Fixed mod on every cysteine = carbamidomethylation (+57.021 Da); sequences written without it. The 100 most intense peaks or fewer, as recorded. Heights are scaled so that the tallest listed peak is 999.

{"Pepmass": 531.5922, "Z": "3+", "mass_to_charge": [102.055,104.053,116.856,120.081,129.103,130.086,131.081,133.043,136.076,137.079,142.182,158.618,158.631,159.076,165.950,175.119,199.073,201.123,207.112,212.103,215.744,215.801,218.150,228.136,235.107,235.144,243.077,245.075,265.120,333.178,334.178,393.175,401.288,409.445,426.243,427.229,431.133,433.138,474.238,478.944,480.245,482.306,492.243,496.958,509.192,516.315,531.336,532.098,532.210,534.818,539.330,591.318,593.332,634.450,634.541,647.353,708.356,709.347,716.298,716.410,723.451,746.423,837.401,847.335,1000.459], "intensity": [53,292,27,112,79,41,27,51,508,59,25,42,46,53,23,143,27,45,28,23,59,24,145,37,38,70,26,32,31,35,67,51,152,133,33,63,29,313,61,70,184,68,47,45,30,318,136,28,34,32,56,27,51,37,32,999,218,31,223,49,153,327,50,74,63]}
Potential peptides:
#1 VQQACEMVMDILR	firm
Bonds covered: 8 of 12 | Protein's organism: Homo sapiens | Observed mass: 1591.755 Da
Fragment annotation: 175.12 y1 | 401.29 y3 | 516.32 y4 | 647.35 y5 | 746.42 y6 | 228.14 b2 | 427.23 b4 | 716.30 b6 | 847.34 b7 | 102.06 imm E | 104.05 imm M | 133.04 imm C(cam)

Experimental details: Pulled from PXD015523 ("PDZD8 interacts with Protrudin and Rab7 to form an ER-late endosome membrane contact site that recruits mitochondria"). The sample was taken from Homo sapiens. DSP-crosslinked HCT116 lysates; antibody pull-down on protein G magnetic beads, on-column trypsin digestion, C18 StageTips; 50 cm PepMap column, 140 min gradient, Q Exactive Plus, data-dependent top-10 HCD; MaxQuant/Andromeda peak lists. Recorded for this sample: strain: HCT116; material: cells; treatment: DSP crosslinking; extract: immunoprecipitation, on-bead tryptic digest. The digestion used trypsin. MS instrument: Q Exactive Plus. Processing: isotope clusters collapsed and converted to charge 1; other peaks left as measured.